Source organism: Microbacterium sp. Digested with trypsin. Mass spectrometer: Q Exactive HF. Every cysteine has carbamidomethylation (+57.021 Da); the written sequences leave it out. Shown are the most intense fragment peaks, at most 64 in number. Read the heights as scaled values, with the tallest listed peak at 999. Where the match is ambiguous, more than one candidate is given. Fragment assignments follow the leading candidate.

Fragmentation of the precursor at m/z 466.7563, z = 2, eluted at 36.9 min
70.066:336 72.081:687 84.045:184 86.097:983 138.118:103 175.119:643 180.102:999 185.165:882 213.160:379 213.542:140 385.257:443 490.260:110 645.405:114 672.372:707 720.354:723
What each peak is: 175.119 [y1], 490.260 [y4], 720.354 [y6], 213.160 [b2], 185.165 [a2], 72.081 [Imm-V], 84.045 [Imm-E-H2O], 86.097 [Imm-L/I]
Suggested sequence: VLTESLDR
Certainty: strong
Modified residues: none
Formula: C39H69N11O15
Monoisotopic mass: 931.4975 Da